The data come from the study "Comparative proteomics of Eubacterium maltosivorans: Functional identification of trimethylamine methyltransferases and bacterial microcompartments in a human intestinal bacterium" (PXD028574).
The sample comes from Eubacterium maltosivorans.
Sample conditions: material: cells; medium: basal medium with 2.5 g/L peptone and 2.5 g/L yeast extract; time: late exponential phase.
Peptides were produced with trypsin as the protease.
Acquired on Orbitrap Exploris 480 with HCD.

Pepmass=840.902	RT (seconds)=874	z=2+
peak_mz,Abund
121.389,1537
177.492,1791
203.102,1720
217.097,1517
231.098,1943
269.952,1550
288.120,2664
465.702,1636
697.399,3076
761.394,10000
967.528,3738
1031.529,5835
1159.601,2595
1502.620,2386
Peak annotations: 761.394 [y6] | 1031.529 [y9] | 1159.601 [y10] | 231.098 [b2] | 288.120 [b3] | 697.399 [y6-CH4SO] | 967.528 [y9-CH4SO] | 203.102 [a2]
Peptide matches: {"TEGYAQGNVPM(+15.99)QTLR": "highly likely"}
Chemical formula: C70H113N21O25S | Bonds covered: 5 of 14 | Species: Eubacterium maltosivorans